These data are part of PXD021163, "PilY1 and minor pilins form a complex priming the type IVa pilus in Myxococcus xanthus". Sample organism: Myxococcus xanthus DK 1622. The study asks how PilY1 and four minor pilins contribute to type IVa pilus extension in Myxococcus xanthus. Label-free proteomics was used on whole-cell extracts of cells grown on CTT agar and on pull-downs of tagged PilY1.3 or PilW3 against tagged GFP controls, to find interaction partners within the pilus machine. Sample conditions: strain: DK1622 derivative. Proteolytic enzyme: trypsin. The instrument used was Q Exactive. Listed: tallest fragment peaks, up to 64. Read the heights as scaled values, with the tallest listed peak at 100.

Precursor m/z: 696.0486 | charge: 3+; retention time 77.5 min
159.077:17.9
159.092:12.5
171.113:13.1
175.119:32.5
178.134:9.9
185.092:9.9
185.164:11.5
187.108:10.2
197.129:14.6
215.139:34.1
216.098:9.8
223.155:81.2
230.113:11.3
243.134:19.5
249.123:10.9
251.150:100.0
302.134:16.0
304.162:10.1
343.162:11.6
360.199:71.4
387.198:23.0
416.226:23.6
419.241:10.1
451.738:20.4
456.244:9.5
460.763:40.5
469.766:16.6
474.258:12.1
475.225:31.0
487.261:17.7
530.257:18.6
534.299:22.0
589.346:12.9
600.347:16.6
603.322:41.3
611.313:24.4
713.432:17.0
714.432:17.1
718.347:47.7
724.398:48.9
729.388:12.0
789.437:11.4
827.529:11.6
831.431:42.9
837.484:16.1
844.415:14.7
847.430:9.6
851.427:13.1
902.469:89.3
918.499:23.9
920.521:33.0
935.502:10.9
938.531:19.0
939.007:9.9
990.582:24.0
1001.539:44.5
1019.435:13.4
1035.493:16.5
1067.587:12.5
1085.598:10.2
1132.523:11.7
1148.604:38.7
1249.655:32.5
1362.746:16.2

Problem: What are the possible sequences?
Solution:
  HLTTSALLTFVAIDKDGQR - secure

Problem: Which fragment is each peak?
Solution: {"251.150": "b2", "902.469": "y8", "223.155": "a2", "360.199": "y3", "724.398": "b7", "718.347": "y6", "1001.539": "y9", "831.431": "y7", "603.322": "y5", "460.763": "b9-H2O^2", "1148.604": "y10", "215.139": "int(LT)", "920.521": "b9-H2O", "175.119": "y1", "1249.655": "y11", "475.225": "y4", "611.313": "b6", "918.499": "y17^2", "534.299": "b10-H2O^2", "451.738": "y8^2", "938.531": "b9", "159.077": "int(SA)", "469.766": "b9^2", "1362.746": "y12", "837.484": "b8", "197.129": "int(LT-H2O)", "171.113": "int(VA)", "1067.587": "b10-H2O", "249.123": "int(TF)", "1085.598": "b10", "419.241": "b8^2"}

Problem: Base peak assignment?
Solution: m/z 251.150, ion b2, the first 2 residues (HL), charge 1+.